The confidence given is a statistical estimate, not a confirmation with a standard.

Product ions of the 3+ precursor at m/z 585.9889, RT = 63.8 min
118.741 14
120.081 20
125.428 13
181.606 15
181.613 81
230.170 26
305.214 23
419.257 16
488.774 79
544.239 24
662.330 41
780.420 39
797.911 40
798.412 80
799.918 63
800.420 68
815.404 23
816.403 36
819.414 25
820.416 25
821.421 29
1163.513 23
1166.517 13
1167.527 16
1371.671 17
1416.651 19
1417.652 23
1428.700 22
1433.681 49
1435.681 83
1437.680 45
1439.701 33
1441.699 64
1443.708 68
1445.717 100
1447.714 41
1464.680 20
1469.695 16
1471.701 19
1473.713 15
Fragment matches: nothing assigned
Interpretation: not identified

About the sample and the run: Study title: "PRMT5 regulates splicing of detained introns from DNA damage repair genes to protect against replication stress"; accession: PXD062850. The sample material stems from Homo sapiens. Sample conditions: material: Merkel cell carcinoma cells. The peptides result from digestion with trypsin. Acquisition details: instrument Orbitrap Eclipse, fragmentation HCD.